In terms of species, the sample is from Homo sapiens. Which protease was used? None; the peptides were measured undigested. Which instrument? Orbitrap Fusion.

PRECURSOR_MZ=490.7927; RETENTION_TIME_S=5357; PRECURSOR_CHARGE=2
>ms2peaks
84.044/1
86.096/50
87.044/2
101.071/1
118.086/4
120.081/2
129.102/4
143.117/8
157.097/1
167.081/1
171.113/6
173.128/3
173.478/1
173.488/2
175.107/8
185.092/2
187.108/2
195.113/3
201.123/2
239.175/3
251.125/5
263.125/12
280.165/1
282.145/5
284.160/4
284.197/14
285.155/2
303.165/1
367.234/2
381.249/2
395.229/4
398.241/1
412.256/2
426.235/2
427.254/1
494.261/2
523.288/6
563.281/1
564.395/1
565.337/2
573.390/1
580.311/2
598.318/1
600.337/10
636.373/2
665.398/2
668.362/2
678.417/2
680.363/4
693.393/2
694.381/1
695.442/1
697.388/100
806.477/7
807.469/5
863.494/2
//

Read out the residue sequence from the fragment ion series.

Precursor (2+) at m/z 490.7927: neutral mass 979.571 Da.

Take water plus a proton (19.018) as the start and read the y series from the C-terminus:
y1 118.086: +99.068 = V
y2 175.107: +57.021 = G
y3 303.165: +128.058 = Q
y(n) 600.337: +297.172 = an open gap
y(n) 697.388: +97.051 = P
Final y -> MH+: 283.19 = an open gap

b-ion ladder, read starting at the N-terminus, from a single proton (1.007):
b2 171.113: +170.106 = possibly A + V, or G + L/I
b3 284.197: +113.084 = L/I
b4 381.249: +97.052 = P
b6 565.337: +184.088 = possibly P + S
b7 678.417: +113.080 = L/I
b8 806.477: +128.060 = Q
b9 863.494: +57.017 = G
End of the b ladder to MH+ - H2O: 99.07 = V

Together the steps give [170.106]LP[184.088]LQGV, with each open stretch written as its mass. Each L may be isoleucine.

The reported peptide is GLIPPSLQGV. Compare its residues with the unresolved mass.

GL weighs 170.106, for the gap of 170.106.
PS weighs 184.085, for the gap of 184.088.
The peptide's calculated mass is 979.570 Da.

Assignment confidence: firm, 99%
What each peak is: 84.044: imm. Q-NH3, 86.096: imm. L/I, 101.071: imm. Q, 118.086: y1, 143.117: a2, 157.097: y2-H2O, 167.081: PS-H2O internal, 171.113: b2, 173.128: SL-CO internal, 175.107: y2, 185.092: PS internal, 195.113: PP internal, 201.123: SL internal, 282.145: PPS internal, 284.197: b3, 285.155: y3-H2O, 303.165: y3, 381.249: b4, 395.229: IPPS internal, 398.241: y4-H2O, 426.235: PSLQ internal, 523.288: PPSLQ internal, 565.337: b6, 580.311: PPSLQG internal, 600.337: y6, 678.417: b7, 680.363: y7-NH3, 697.388: y7, 806.477: b8, 863.494: b9